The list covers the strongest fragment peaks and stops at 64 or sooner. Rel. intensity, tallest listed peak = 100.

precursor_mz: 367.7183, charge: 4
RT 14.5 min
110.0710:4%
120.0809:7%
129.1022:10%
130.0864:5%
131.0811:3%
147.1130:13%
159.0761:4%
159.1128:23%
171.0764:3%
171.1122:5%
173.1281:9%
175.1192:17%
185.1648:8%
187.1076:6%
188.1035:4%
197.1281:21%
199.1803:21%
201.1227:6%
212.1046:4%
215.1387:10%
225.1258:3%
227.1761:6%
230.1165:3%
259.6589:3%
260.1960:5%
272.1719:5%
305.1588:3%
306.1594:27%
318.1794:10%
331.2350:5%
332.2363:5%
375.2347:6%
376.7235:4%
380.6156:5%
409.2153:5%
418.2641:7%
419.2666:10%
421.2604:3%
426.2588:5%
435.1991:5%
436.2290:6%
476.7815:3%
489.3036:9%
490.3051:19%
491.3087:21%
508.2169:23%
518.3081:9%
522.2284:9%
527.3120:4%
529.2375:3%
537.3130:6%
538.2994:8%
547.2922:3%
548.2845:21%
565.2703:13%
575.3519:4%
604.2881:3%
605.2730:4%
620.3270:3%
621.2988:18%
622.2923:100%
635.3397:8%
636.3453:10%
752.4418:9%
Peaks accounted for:
| m/z | ion |
|---|---|
| 175.1192 | y1 |
| 409.2153 | y3 |
| 537.3130 | y4 |
| 752.4418 | y6 |
| 376.7235 | y6^2 |
| 426.2588 | y7^2 |
| 476.7815 | y8^2 |
| 527.3120 | y9^2 |
| 227.1761 | b2 |
| 305.1588 | y2-NH3 |
| 518.3081 | y9-H2O^2 |
| 199.1803 | a2 |
| 120.0809 | F immonium |
Suggested sequence: IISTTTVSKKSFR, very high
Modifications: none
Elemental formula: C65H114N18O20
Mass error: -1.1 ppm
Explained intensity: 16%
Bond coverage: 8 of 12
Protein: KRT4 protein (KRT4, A4IFP2)
Taxon: Bos taurus

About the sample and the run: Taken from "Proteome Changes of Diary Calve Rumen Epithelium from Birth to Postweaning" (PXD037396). Origin (species): Bos taurus. Conditions of this sample: strain: Holstein; material: rumen epithelium. Proteolysis: trypsin. Fragmentation was carried out by HCD, with Q Exactive HF as the instrument.